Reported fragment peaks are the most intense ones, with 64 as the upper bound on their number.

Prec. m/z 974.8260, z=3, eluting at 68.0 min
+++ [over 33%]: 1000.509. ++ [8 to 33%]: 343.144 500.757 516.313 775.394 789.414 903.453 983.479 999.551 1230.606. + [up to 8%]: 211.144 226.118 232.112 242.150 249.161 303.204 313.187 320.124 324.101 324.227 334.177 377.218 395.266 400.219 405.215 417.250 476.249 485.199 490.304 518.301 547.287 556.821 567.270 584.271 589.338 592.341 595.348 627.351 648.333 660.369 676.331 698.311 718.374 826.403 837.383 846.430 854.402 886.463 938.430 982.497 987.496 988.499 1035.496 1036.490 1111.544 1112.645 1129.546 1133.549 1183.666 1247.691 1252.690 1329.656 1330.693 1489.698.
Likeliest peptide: YLGALAAEPIIASYC[+57.0215]VTEPGAGSDVNGVK
Confidence in the match: very strong
Alternative assignments: none found
Modified residues: carbamidomethylation on C15
Monoisotopic mass: 2921.4481 Da
Intensity explained: 77%
Bond coverage: 22 of 28
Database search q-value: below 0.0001
Measured neutral mass: 2921.456 Da
Order taken from the database: Y1-G3, S13-Y14, S23-D24, G27-K29
Explained peaks:
303.204	y_3
417.250	y_4
516.313	y_5
718.374	y_7
775.394	y_8
846.430	y_9
903.453	y_10
1000.509	y_11
500.757	y_11^2
1129.546	y_12
1230.606	y_13
1329.656	y_14
1489.698	y_15
334.177	b_3
405.215	b_4
518.301	b_5
589.338	b_6
660.369	b_7
789.414	b_8
886.463	b_9
999.551	b_10
1112.645	b_11
1183.666	b_12
400.219	y_4-NH3
982.497	y_11-H2O
983.479	y_11-NH3
1111.544	y_12-H2O
1252.690	b_13-H2O
249.161	a_2
377.218	a_4
490.304	a_5
211.144	int(PI)
226.118	int(PGA)
242.150	int(LGA)
313.187	int(GALA)
324.101	int(YC[+57.0215])
324.227	int(PII)
395.266	int(PIIA)
485.199	int(PGAGSD)

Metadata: For digestion, trypsin was used. The data were collected using HCD fragmentation.